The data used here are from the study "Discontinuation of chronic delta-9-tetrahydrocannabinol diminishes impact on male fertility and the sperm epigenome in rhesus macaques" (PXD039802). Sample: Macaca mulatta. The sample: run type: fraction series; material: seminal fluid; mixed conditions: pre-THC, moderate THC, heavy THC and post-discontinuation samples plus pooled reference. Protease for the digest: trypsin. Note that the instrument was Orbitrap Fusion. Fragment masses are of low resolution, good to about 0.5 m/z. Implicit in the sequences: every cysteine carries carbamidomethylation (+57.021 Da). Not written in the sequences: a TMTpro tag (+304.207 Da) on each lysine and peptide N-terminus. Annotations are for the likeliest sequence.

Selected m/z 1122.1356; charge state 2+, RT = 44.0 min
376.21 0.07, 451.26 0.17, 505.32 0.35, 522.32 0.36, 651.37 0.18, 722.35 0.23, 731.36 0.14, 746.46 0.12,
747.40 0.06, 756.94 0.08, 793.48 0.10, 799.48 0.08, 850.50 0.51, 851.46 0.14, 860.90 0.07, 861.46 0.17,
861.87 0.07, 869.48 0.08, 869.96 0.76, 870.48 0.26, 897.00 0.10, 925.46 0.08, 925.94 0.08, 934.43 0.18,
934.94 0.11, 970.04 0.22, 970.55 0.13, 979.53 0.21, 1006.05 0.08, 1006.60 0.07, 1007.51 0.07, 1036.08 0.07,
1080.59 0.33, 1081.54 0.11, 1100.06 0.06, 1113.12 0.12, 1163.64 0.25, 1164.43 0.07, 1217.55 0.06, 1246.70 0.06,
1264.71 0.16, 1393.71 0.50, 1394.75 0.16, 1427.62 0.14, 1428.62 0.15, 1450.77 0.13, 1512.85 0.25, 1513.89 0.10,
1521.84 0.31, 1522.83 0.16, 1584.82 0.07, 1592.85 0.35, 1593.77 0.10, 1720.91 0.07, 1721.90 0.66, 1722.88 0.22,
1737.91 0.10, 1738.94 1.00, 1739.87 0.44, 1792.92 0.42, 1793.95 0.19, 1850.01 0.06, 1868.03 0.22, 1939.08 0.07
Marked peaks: 451.26 y1 +K; 522.32 y2 +A; 651.37 y3 +E; 722.35 y4 +A; 793.48 y5 +A; 850.50 y6 +G; 979.53 y7 +E; 1080.59 y8 +T; 1512.85 y9 +K; 756.94 y9++; 1738.94 y11 +PE; 869.96 y11++; 1868.03 y12 +E; 934.43 y12++; 376.21 b1 +A; 505.32 b2 +E; 731.36 b4 +PE; 1163.64 b5 +K; 1264.71 b6 +T; 1393.71 b7 +E; 1450.77 b8 +G; 1521.84 b9 +A; 1592.85 b10 +A; 1721.90 b11 +E; 1792.92 b12 +A; 897.00 b12++; 1720.91 y11-H2O; 1850.01 y12-H2O; 925.46 y12-H2O++; 1246.70 b6-H2O; 1113.12 prec-H2O++; 851.46 y6 M+1; 1081.54 y8 M+1; 1394.75 b7 M+1; 1513.89 y9 M+1; 1522.83 b9 M+1; 1593.77 b10 M+1; 1722.88 b11 M+1; 1739.87 y11 M+1; 1793.95 b12 M+1
Proposed sequence: AEPEKTEGAAEAK
Posterior probability: 99%
Modified residues: only the fixed ones; Chemical formula: C79[13C]21H166N18[15N]6O32; Theoretical neutral mass: 2242.2627 Da; Precursor error: -2.7 ppm; Bonds covered: 11 of 12; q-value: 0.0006; Protein match: Brain abundant membrane attached signal protein 1 (BASP1, H9ERL9); Protein's organism: Macaca mulatta; Measured neutral mass: 2242.257 Da; Residues whose order the peaks leave open: P3-E4